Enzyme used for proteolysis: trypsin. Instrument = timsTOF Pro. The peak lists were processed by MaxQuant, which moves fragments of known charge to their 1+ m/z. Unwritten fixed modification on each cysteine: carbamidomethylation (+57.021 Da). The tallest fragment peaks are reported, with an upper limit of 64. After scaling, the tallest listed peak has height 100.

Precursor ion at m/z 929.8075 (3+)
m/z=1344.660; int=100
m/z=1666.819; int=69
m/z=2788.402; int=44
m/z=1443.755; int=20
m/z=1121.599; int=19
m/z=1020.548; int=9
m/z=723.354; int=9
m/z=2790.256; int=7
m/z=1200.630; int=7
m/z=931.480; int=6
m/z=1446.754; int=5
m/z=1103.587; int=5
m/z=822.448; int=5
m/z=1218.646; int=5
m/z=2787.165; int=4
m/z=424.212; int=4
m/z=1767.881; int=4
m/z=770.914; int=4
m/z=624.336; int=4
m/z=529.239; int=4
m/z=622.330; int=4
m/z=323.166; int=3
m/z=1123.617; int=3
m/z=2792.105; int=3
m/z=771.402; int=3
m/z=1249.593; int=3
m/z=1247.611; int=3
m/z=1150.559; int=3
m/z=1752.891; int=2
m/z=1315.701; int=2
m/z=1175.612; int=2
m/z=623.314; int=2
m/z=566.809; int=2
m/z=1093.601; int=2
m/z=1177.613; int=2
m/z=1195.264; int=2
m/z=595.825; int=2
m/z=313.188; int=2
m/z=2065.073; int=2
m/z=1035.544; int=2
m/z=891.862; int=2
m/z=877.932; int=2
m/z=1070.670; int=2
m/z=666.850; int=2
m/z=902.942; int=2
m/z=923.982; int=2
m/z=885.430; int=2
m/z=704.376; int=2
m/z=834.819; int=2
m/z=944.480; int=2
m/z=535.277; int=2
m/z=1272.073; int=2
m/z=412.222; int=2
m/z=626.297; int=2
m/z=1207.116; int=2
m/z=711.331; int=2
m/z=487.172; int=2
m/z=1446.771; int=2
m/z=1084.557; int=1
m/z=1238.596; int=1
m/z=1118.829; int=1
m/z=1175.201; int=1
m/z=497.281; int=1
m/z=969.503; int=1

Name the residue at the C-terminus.
That is glutamine (Q).

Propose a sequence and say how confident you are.
1) RPTTPAPTPTTPPQPPDPSQPPPGPMQ (0.90)

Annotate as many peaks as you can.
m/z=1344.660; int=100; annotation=n/a
m/z=1666.819; int=69; annotation=y16+
m/z=2788.402; int=44; annotation=n/a
m/z=1443.755; int=20; annotation=b14+
m/z=1121.599; int=19; annotation=b11+
m/z=1020.548; int=9; annotation=b10+
m/z=723.354; int=9; annotation=y7+
m/z=2790.256; int=7; annotation=n/a
m/z=1200.630; int=7; annotation=b12-H2O+
m/z=931.480; int=6; annotation=n/a
m/z=1446.754; int=5; annotation=n/a
m/z=1103.587; int=5; annotation=b11-H2O+
m/z=822.448; int=5; annotation=b8+
m/z=1218.646; int=5; annotation=b12+
m/z=2787.165; int=4; annotation=n/a
m/z=424.212; int=4; annotation=n/a
m/z=1767.881; int=4; annotation=n/a
m/z=770.914; int=4; annotation=b15++
m/z=624.336; int=4; annotation=b6+
m/z=529.239; int=4; annotation=y5+
m/z=622.330; int=4; annotation=n/a
m/z=323.166; int=3; annotation=n/a
m/z=1123.617; int=3; annotation=n/a
m/z=2792.105; int=3; annotation=n/a
m/z=771.402; int=3; annotation=n/a
m/z=1249.593; int=3; annotation=n/a
m/z=1247.611; int=3; annotation=n/a
m/z=1150.559; int=3; annotation=n/a
m/z=1752.891; int=2; annotation=b17+
m/z=1315.701; int=2; annotation=b13+
m/z=1175.612; int=2; annotation=n/a
m/z=623.314; int=2; annotation=n/a
m/z=566.809; int=2; annotation=n/a
m/z=1093.601; int=2; annotation=a11+
m/z=1177.613; int=2; annotation=n/a
m/z=1195.264; int=2; annotation=n/a
m/z=595.825; int=2; annotation=n/a
m/z=313.188; int=2; annotation=n/a
m/z=2065.073; int=2; annotation=b20+
m/z=1035.544; int=2; annotation=n/a
m/z=891.862; int=2; annotation=n/a
m/z=877.932; int=2; annotation=n/a
m/z=1070.670; int=2; annotation=n/a
m/z=666.850; int=2; annotation=n/a
m/z=902.942; int=2; annotation=n/a
m/z=923.982; int=2; annotation=n/a
m/z=885.430; int=2; annotation=n/a
m/z=704.376; int=2; annotation=b7-NH3+
m/z=834.819; int=2; annotation=n/a
m/z=944.480; int=2; annotation=n/a
m/z=535.277; int=2; annotation=n/a
m/z=1272.073; int=2; annotation=n/a
m/z=412.222; int=2; annotation=n/a
m/z=626.297; int=2; annotation=y6+
m/z=1207.116; int=2; annotation=b24++
m/z=711.331; int=2; annotation=n/a
m/z=487.172; int=2; annotation=n/a
m/z=1446.771; int=2; annotation=n/a
m/z=1084.557; int=1; annotation=n/a
m/z=1238.596; int=1; annotation=n/a
m/z=1118.829; int=1; annotation=n/a
m/z=1175.201; int=1; annotation=n/a
m/z=497.281; int=1; annotation=n/a
m/z=969.503; int=1; annotation=n/a

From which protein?
E3 ubiquitin-protein ligase PPP1R11 (Ppp1r11, Q8K1L5), residues 104 to 130.